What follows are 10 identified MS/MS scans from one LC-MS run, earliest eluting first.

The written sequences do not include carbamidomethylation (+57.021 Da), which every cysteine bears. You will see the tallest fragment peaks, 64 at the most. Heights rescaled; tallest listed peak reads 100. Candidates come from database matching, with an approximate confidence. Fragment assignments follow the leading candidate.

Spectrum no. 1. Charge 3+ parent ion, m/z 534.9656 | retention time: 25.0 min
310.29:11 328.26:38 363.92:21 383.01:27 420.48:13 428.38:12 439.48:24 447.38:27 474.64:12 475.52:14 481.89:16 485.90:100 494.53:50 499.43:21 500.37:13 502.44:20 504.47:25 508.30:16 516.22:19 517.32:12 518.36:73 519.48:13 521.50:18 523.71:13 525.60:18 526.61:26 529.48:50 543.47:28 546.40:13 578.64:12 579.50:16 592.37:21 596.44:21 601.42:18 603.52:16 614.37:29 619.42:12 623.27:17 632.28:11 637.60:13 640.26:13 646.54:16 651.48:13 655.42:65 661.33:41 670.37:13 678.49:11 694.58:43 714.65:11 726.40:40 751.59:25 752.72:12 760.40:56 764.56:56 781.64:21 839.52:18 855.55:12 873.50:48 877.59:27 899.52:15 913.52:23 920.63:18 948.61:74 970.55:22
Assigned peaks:
948.61: b10
518.36: y5
655.42: y6
764.56: b8
726.40: y7
328.26: y6^2
543.47: b11^2
383.01: b8^2
877.59: b9
447.38: y4
504.47: y10^2
439.48: b9^2
596.44: b6
839.52: y8
603.52: y12^2
420.48: y8^2
519.48: y5 iso1
Rank 1: AGRLPTPALAHASQGR
Confidence: secure
Error: -0.0 ppm; Residues the ladder does not order: A1-L4, P5-T6, P7-A8, S13-R16

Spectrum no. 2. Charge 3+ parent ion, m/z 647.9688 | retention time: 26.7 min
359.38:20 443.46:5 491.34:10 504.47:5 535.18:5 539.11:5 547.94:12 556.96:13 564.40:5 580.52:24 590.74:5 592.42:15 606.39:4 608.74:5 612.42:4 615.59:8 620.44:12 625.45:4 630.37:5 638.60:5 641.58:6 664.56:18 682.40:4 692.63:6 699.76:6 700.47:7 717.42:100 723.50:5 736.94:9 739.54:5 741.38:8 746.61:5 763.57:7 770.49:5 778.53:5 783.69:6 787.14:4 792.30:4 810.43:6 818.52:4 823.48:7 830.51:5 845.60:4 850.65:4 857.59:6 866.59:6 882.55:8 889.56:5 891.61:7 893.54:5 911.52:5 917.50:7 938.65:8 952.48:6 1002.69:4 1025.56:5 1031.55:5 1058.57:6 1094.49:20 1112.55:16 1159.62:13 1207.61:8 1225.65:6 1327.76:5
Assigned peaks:
717.42: y6
359.38: y6^2
1094.49: b10-H2O
1112.55: b10
556.96: b10^2
547.94: b10-H2O^2
620.44: y5
491.34: y4
1207.61: b11-H2O
917.50: y8
810.43: b7
1225.65: b11
830.51: y7
911.52: b8
1031.55: y9
1025.56: b9
682.40: b6
Rank 1: AAELCHQTNSLPEVCGR
Confidence: secure
Error: +0.7 ppm; Residues the ladder does not order: A1-H6, V14-R17

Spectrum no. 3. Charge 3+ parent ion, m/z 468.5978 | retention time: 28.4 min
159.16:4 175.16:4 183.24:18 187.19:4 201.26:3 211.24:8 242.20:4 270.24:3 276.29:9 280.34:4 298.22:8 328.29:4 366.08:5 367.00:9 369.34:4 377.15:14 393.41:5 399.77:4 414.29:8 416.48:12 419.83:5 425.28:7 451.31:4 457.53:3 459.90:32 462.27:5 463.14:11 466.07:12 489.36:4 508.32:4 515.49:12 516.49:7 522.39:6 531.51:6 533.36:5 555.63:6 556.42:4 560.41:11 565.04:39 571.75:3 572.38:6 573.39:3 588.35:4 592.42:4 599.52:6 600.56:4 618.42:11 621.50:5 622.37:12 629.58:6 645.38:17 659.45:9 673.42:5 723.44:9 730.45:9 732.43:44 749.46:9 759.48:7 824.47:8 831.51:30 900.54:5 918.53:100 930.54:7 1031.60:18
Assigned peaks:
918.53: y8
732.43: y6
565.04: y10^2
459.90: y8^2
831.51: y7
1031.60: y9
645.38: y5
377.15: y10^3
416.48: y7^2
367.00: y6^2
276.29: b2
759.48: b7
425.28: y3
900.54: y8-H2O
588.35: y4
187.19: b3^2
175.16: y1
270.24: y2-H2O
Rank 1: FKPISVSGYHIR
Confidence: secure
Error: -0.4 ppm; Residues the ladder does not order: F1-K2, H10-I11

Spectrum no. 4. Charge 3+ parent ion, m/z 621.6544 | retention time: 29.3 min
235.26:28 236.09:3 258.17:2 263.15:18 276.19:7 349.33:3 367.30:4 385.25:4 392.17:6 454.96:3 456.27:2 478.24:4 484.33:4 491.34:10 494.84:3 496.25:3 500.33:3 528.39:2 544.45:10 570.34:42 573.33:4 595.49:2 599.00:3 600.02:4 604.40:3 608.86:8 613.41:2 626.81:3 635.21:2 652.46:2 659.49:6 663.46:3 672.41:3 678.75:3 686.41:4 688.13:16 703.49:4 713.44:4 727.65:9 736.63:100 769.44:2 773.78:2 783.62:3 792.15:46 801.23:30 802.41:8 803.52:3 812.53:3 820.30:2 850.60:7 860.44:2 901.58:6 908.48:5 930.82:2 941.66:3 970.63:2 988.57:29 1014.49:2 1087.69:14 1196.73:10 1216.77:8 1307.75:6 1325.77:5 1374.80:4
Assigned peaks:
736.63: y14^2
792.15: y15-H2O^2
801.23: y15^2
988.57: y9
235.26: a2
263.15: b2
688.13: y13^2
1087.69: y10
544.45: y10^2
491.34: y14^3
727.65: y14-H2O^2
608.86: y11^2
1216.77: y11
276.19: y2
901.58: y8
659.49: y12^2
392.17: b3
1374.80: y13
686.41: y6-NH3
703.49: y6
604.40: y5
494.84: y9^2
258.17: y2-H2O
Rank 1: YVEPGTEVSVVVRGDEK
Confidence: secure
Error: -0.4 ppm; Residues the ladder does not order: Y1-V2, R13-D15, E16-K17

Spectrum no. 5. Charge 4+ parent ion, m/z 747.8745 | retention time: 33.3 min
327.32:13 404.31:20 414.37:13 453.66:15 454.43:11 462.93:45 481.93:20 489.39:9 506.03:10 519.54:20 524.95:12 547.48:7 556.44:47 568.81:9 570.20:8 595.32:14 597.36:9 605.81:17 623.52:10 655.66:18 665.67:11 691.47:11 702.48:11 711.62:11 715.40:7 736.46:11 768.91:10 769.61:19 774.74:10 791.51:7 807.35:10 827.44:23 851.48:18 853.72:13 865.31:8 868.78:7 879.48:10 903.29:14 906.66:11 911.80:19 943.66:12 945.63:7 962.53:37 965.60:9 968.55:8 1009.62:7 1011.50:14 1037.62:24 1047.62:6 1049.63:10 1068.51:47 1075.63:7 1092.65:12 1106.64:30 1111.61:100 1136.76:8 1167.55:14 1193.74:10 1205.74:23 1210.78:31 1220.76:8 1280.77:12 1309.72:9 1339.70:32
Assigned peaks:
1111.61: y10
1068.51: b10
556.44: y10^2
1339.70: b13
1210.78: y11
911.80: y17^2
851.48: b8
655.66: y12^2
595.32: a6 or y5-H2O
1011.50: b9
1167.55: b11
943.66: y8
736.46: b7
768.91: y14^2
1193.74: y11-NH3
1309.72: y12
Rank 1: ADIDHALDCGVDGINLVVPASDKHVETK
Confidence: secure
Error: +1.0 ppm; Residues the ladder does not order: A1-L7, D12-G13, N15-L16, P19-A20, S21-K28

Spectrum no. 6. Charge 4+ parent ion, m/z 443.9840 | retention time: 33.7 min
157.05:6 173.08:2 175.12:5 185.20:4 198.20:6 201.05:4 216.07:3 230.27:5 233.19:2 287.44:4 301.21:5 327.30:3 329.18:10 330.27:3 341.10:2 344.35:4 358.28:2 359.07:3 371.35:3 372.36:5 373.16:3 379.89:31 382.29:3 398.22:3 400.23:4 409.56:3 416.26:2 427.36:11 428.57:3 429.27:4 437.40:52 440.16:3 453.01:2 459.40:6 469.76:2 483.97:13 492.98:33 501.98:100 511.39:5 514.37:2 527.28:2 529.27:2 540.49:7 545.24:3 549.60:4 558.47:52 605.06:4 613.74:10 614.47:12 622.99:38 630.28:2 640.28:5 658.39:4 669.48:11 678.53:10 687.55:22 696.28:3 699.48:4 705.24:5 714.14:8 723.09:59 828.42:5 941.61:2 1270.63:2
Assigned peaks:
501.98: y8^2
723.09: y12^2
437.40: y7^2
558.47: y9^2
622.99: y10^2
492.98: y8-H2O^2
379.89: y6^2
687.55: y5 or y11^2
669.48: y5-H2O
613.74: y10-H2O^2
678.53: y11-H2O^2
329.18: b4
714.14: y12-H2O^2
459.40: y3
198.20: b3-H2O
640.28: b7-H2O
175.12: y1
658.39: b7
344.35: y5^2
400.23: b5
216.07: b3
382.29: b5-H2O
529.27: b6
Rank 1: GSAIAEELEDAIDRKR
Confidence: secure
Error: +0.3 ppm; Residues the ladder does not order: G1-A3, I12-D13, R14-K15

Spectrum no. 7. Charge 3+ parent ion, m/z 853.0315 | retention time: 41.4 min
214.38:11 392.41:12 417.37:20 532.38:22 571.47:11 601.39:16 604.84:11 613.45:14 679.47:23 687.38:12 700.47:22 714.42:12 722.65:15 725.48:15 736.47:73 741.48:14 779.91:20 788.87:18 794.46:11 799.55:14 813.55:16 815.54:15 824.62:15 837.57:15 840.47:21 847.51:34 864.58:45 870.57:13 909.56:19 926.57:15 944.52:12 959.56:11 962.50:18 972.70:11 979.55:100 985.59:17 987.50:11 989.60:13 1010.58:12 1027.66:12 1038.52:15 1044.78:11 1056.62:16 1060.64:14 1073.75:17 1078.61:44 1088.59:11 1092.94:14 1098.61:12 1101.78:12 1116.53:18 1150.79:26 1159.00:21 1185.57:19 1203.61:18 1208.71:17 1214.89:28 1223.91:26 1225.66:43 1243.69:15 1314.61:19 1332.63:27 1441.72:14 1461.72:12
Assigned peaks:
979.55: y8
736.47: y6
864.58: y7
1078.61: y9
1225.66: y10
1332.63: b11
679.47: y5
532.38: y4
840.47: b7
417.37: y3
1185.57: b10-H2O
1314.61: b11-H2O
962.50: y8-NH3
1116.53: b9
1203.61: b10
725.48: b6
1441.72: y12
1060.64: y9-H2O
613.45: y10^2
1098.61: b9-H2O
392.41: b3
1461.72: b12-H2O
959.56: a8
1088.59: a9
987.50: b8
Rank 1: YLDFADDFESEFVDQGFDQNR
Confidence: secure
Error: +0.4 ppm; Residues the ladder does not order: Y1-D3, F4-D6, Q19-R21

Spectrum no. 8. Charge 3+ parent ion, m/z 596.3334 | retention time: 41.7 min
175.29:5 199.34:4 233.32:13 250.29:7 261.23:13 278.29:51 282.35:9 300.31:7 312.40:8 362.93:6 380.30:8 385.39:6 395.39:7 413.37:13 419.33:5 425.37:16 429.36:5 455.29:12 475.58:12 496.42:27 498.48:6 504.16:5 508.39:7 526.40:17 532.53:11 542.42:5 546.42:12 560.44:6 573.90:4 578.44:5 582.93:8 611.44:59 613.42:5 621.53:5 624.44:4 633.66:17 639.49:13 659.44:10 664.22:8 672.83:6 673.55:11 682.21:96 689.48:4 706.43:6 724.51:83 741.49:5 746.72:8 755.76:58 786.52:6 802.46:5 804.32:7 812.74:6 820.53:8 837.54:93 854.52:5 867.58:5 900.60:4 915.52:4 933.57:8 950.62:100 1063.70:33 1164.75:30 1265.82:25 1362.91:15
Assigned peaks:
950.62: b8 or y8
682.21: y12^2 or b12^2
837.54: b7 or y7
724.51: y6
611.44: y5
755.76: y13^2
278.29: b2
1063.70: b9 or y9
1164.75: y10
496.42: y4
1265.82: y11
633.66: y11^2
425.37: y3
1362.91: y12 or b12
261.23: b2-NH3
455.29: y12^3
532.53: b9^2 or y9^2
933.57: b8-NH3 or y8-NH3
312.40: y2 or b5^2
582.93: y10^2
746.72: y13-H2O^2
250.29: a2
812.74: y14^2
175.29: y1
624.44: y11-H2O^2
Rank 1: YNFPTTILLLDALHR
Confidence: secure
Error: +0.3 ppm; Residues the ladder does not order: T6-L9, L13-H14

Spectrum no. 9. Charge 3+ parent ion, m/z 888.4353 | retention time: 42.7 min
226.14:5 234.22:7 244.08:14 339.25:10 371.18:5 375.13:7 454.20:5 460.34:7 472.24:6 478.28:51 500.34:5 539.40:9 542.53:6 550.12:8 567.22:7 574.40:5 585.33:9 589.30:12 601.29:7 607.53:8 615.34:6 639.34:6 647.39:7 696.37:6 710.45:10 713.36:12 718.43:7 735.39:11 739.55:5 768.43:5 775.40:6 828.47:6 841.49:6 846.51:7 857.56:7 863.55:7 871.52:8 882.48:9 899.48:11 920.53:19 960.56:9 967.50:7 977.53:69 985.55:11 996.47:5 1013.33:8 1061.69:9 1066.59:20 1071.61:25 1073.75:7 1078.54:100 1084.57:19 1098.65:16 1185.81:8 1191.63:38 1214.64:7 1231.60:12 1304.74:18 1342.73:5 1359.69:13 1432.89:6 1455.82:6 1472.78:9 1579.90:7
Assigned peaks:
1078.54: y10
977.53: y9
478.28: y4
1191.63: y11
1066.59: b9-H2O
1084.57: b9
920.53: y8
1304.74: y12
244.08: b2
1359.69: b11
713.36: b6
1231.60: b10
589.30: y5-H2O
899.48: b7
985.55: a8
735.39: y6
585.33: b5
1472.78: b12
960.56: y9-NH3
607.53: y5 or b10-H2O^2
871.52: a7
846.51: y7-NH3
1214.64: b10-NH3
375.13: b3
567.22: b5-H2O
718.43: y6-NH3
1579.90: y14
234.22: y2
460.34: y4-H2O
696.37: b6-NH3
472.24: b4
1455.82: b12-NH3
1432.89: y13
1342.73: b11-NH3
454.20: b4-H2O
996.47: b8-NH3
226.14: b2-H2O
Rank 1: ENMPIQWNAFQLITGGQQEPFSK
Confidence: secure
Error: -0.3 ppm; Residues the ladder does not order: E1-N2, N8-A9, G16-Q17, Q18-E19, P20-F21, S22-K23

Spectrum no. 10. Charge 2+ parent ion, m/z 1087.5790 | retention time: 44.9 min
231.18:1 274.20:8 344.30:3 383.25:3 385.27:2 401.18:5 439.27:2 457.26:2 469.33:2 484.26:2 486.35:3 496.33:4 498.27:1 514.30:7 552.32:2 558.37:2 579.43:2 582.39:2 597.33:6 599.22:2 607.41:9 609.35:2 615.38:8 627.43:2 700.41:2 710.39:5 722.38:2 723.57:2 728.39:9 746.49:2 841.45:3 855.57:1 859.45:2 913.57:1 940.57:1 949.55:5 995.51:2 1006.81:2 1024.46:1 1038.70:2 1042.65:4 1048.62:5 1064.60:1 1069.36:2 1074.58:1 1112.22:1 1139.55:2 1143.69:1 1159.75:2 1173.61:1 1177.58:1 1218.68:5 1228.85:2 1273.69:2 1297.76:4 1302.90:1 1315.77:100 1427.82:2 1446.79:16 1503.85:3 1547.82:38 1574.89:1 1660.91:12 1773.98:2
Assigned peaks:
1315.77: y12
1547.82: y14
1446.79: y13
1660.91: y15
607.41: y5
728.39: b7
274.20: y2
514.30: b5
949.55: y8
1218.68: y11
710.39: b7-H2O
401.18: b4
1048.62: y9
496.33: b5-H2O
1297.76: y12-H2O
841.45: b8-H2O
486.35: a5
383.25: b4-H2O
627.43: b6
722.38: y6
Rank 1: GITELITMPGLVNLDFADVR
Confidence: secure
Error: -0.8 ppm; Residues the ladder does not order: G1-E4, G10-L11, N13-L14, F16-D18, V19-R20

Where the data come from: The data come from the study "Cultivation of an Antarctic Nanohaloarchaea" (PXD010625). The study cultivates the Antarctic nanohaloarchaeon Candidatus Nanohaloarchaeum antarcticus and shows it depends on the haloarchaeal host Halorubrum lacusprofundi. Proteomics of an enrichment co-culture rich in the nanohaloarchaeon assessed its metabolic pathways and the very large SPEARE protein. Protein from one culture was separated by gel electrophoresis into molecular-weight slices, and each slice was analysed. Protein digestion was performed with trypsin. Measurements were performed with Orbitrap Fusion Lumos as the instrument. Fragment m/z values are accurate only to about 0.5.